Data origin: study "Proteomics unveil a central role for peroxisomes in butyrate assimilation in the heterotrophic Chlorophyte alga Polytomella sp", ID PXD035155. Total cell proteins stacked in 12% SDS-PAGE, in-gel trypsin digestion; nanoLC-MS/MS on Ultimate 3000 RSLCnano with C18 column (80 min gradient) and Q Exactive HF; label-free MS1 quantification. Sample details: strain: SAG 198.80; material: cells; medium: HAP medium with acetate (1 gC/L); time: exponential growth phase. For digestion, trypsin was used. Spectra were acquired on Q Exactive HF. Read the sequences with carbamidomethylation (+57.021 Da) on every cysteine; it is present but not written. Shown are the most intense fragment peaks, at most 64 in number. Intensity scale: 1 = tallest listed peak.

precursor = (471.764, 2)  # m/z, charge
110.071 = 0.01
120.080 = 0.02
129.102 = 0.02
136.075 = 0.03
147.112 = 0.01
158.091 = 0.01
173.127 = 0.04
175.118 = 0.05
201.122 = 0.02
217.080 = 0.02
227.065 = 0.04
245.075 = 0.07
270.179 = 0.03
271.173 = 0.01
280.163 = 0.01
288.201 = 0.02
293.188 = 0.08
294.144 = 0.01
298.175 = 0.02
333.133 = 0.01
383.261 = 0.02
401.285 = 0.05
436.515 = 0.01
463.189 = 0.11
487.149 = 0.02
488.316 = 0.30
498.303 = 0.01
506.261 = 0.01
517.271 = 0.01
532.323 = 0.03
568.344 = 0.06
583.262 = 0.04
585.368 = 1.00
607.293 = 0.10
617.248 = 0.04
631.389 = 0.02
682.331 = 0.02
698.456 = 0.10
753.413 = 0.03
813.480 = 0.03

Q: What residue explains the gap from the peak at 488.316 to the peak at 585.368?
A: Gap 97.052: proline (P), residue mass 97.053.

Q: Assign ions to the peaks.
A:
y_1 +R 175.12
y_2 +L 288.20
y_3 +L 401.29
y_4 +S 488.32
y_5 +P 585.37
y_5 2+ 293.19
y_6 +L 698.46
y_7 +D 813.48
b_2 +ED 245.08
y_1-NH3 158.09
y_2-NH3 271.17
y_5-NH3 568.34
b_2-H2O 227.07
a_2 217.08
internal-SL-CO 173.13
internal-SL 201.12
internal-LPS-H2O 280.16
internal-LPS 298.18

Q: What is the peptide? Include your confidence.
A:
1. EDLPSLLR - 99%

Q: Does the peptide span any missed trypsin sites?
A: No site was missed.

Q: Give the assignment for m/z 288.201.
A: The identity of the m/z 288.201 peak is y_2: the last 2 residues (LR), charge 1+.